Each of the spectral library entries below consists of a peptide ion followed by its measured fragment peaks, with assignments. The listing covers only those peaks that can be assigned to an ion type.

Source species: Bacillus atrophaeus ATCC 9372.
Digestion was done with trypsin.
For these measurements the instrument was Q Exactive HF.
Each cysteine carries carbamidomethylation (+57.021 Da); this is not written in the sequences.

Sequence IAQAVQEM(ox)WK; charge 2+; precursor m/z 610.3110
MZ 86.097 INT 100 imm. L/I
MZ 101.071 INT 59 imm. Q
MZ 129.102 INT 19 y1-H2O
MZ 130.086 INT 5 y1-NH3
MZ 147.112 INT 16 y1
MZ 157.133 INT 39 a2
MZ 185.128 INT 34 b2
MZ 271.139 INT 14 internal AQA
MZ 299.169 INT 6 internal QAV
MZ 313.186 INT 31 b3
MZ 333.190 INT 13 y2
MZ 360.158 INT 3 y5-H2O++
MZ 369.164 INT 4 y5++
MZ 370.206 INT 6 internal AQAV
MZ 384.221 INT 10 b4
MZ 405.140 INT 3 internal QEM(ox)
MZ 416.227 INT 4 y3-CH4SO
MZ 480.226 INT 13 y3
MZ 509.244 INT 37 y8-H2O++
MZ 545.267 INT 9 y4-CH4SO
MZ 591.252 INT 4 y4-H2O
MZ 673.328 INT 12 y5-CH4SO
MZ 719.314 INT 6 y5-H2O
MZ 720.310 INT 16 y5-NH3
MZ 737.327 INT 32 y5
MZ 772.400 INT 20 y6-CH4SO
MZ 836.396 INT 38 y6
MZ 843.432 INT 30 y7-CH4SO
MZ 890.395 INT 4 y7-NH3
MZ 907.436 INT 44 y7
MZ 971.492 INT 4 y8-CH4SO
MZ 1018.459 INT 12 y8-NH3
MZ 1035.479 INT 9 y8
MZ 1042.523 INT 5 y9-CH4SO
MZ 1106.518 INT 8 y9
Probability correct: 0.99

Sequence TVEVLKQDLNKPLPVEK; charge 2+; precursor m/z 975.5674
MZ 173.128 INT 31 a2
MZ 201.123 INT 36 b2
MZ 242.184 INT 14 internal LK
MZ 276.155 INT 13 y2
MZ 326.169 INT 8 internal PVE
MZ 330.165 INT 62 b3
MZ 429.231 INT 42 b4
MZ 472.277 INT 100 y4
MZ 524.307 INT 15 b5-H2O
MZ 542.318 INT 15 b5
MZ 682.412 INT 56 y6
MZ 704.919 INT 8 y12++
MZ 798.466 INT 17 b7
MZ 810.984 INT 16 y14++
MZ 913.505 INT 17 b8
MZ 967.042 INT 30 p-NH3++
MZ 1037.621 INT 19 y9
MZ 1152.653 INT 29 y10
MZ 1262.695 INT 14 y11-H2O
MZ 1263.684 INT 21 y11-NH3
MZ 1268.719 INT 11 b11
MZ 1280.707 INT 30 y11
MZ 1408.835 INT 34 y12
MZ 1478.830 INT 33 b13
MZ 1521.873 INT 16 y13
Probability correct: 0.99

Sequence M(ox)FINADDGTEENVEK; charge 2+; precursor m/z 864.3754
MZ 129.102 INT 16 y1-H2O
MZ 267.116 INT 94 a2
MZ 276.151 INT 17 y2
MZ 295.109 INT 78 b2
MZ 344.195 INT 24 b3-CH4SO
MZ 408.194 INT 100 b3
MZ 489.262 INT 25 y4
MZ 905.424 INT 37 y8
MZ 1020.429 INT 21 y9
MZ 1135.471 INT 48 y10
MZ 1206.504 INT 37 y11
MZ 1320.558 INT 82 y12
MZ 1433.619 INT 40 y13
Probability correct: 0.99

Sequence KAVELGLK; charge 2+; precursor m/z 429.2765
MZ 72.081 INT 9 imm. V
MZ 84.045 INT 12 imm. E-H2O
MZ 84.081 INT 80 imm. K-NH3
MZ 86.097 INT 100 imm. L/I
MZ 102.055 INT 13 imm. E
MZ 129.102 INT 60 y1-H2O
MZ 130.086 INT 13 y1-NH3
MZ 147.112 INT 18 y1
MZ 183.112 INT 6 b2-NH3
MZ 200.139 INT 14 b2
MZ 300.153 INT 3 internal AVE
MZ 317.217 INT 6 y3
MZ 420.762 INT 11 p-NH3++
MZ 559.344 INT 4 y5
MZ 658.408 INT 7 y6
MZ 729.448 INT 7 y7
Probability correct: 0.99

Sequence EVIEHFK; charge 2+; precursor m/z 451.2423
MZ 72.081 INT 20 imm. V
MZ 84.045 INT 7 imm. E-H2O
MZ 84.081 INT 16 imm. K-NH3
MZ 86.097 INT 100 imm. L/I
MZ 102.055 INT 10 a1
MZ 110.071 INT 16 imm. H
MZ 129.102 INT 13 y1-H2O
MZ 130.086 INT 6 y1-NH3
MZ 147.113 INT 15 y1
MZ 201.123 INT 59 a2
MZ 211.108 INT 11 b2-H2O
MZ 215.138 INT 3 internal IE-CO
MZ 229.118 INT 10 b2
MZ 243.132 INT 5 internal IE
MZ 249.097 INT 7 internal EH-H2O
MZ 257.139 INT 3 internal HF-CO
MZ 267.108 INT 10 internal EH
MZ 271.637 INT 3 y4-H2O++
MZ 276.170 INT 4 y2-H2O
MZ 285.135 INT 14 internal HF
MZ 294.180 INT 29 y2
MZ 324.191 INT 5 b3-H2O
MZ 337.186 INT 21 y5++
MZ 362.180 INT 3 internal IEH-H2O
MZ 380.191 INT 16 internal IEH
MZ 386.720 INT 3 y6++
MZ 396.164 INT 3 internal EHF-H2O
MZ 414.174 INT 8 internal EHF
MZ 431.239 INT 29 y3
MZ 442.235 INT 29 p-H2O++
MZ 527.261 INT 6 internal IEHF
MZ 542.271 INT 12 y4-H2O
MZ 560.281 INT 34 y4
MZ 590.292 INT 4 b5-H2O
MZ 655.356 INT 2 y5-H2O
MZ 673.364 INT 38 y5
Probability correct: 0.99

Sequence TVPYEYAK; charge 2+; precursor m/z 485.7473
MZ 70.066 INT 36 imm. P
MZ 72.081 INT 14 imm. V
MZ 84.045 INT 7 imm. E-H2O
MZ 84.081 INT 44 imm. K-NH3
MZ 129.102 INT 45 y1-H2O
MZ 130.086 INT 15 y1-NH3
MZ 136.076 INT 10 imm. Y
MZ 147.112 INT 16 y1
MZ 173.128 INT 100 a2
MZ 201.124 INT 20 b2
MZ 381.217 INT 7 y3
MZ 385.689 INT 49 y6++
MZ 390.166 INT 11 internal PYE
MZ 673.313 INT 15 y5
MZ 770.373 INT 33 y6
Probability correct: 0.98